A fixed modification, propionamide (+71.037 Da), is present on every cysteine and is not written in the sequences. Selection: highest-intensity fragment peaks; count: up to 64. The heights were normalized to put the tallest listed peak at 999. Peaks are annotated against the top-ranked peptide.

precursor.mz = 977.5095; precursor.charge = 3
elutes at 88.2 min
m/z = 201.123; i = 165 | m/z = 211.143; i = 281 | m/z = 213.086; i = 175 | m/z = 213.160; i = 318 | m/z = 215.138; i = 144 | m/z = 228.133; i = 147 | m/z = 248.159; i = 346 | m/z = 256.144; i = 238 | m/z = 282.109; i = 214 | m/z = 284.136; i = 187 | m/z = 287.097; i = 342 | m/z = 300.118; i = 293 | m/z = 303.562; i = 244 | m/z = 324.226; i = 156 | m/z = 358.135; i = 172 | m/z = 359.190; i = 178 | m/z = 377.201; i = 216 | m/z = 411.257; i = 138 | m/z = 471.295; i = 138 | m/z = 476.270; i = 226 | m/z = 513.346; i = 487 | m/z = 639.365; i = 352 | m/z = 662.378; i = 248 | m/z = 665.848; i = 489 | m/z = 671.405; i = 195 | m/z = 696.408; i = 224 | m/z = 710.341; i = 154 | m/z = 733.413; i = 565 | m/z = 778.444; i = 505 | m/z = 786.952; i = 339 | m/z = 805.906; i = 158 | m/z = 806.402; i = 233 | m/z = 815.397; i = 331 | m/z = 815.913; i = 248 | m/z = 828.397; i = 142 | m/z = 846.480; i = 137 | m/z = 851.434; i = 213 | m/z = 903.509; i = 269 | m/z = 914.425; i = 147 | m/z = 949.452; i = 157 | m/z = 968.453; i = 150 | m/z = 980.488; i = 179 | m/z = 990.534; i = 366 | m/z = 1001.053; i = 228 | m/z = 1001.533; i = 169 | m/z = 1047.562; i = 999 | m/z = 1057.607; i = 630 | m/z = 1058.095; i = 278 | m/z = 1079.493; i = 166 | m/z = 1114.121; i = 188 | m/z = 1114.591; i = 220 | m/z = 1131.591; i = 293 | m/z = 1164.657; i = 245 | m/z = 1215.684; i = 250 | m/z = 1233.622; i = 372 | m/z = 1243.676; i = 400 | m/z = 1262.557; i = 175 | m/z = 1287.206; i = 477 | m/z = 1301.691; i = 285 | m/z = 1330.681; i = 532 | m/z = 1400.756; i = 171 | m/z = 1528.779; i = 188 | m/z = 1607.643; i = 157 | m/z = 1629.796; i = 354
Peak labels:
  248.16 y2
  377.20 y3
  476.27 y4
  662.38 y6
  733.41 y7
  846.48 y8
  903.51 y9
  990.53 y10
  1047.56 y11
  1233.62 y12
  1330.68 y13
  665.85 y13 2+
  1629.80 y16
  815.40 y16 2+
  201.12 b2
  411.26 b4
  671.41 b6
  1301.69 b12
  359.19 y3-H2O
  806.40 y16-H2O 2+
  282.11 internal-PDS-H2O
  300.12 internal-PDS
  324.23 internal-PLL
  471.30 internal-PLLF
Top hit: LSPLLFLESTEAPDSPWGSGLASVVETK 99%
Chemical formula: C133H208N30O44
Monoisotopic mass: 2929.4961 Da
Matched intensity: 43%
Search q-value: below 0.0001
Protein match: Na(+)/H(+) exchange regulatory cofactor NHE-RF4 (NHERF4, F6PWA6)
Position in protein: 383-410
Organism: Bos taurus
Residues the ladder does not order: L1-S2, P3-L4, L5-F6, L7-A12, P13-S15, S23-V24, T27-K28

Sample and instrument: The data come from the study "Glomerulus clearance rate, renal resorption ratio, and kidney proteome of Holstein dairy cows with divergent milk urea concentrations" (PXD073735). organism=Bos taurus. The sample: strain: German Holstein; material: kidney cortex and medulla; medium: total mixed ration, 15% crude protein. Digestion enzyme: trypsin. The spectra were recorded on Q Exactive HF.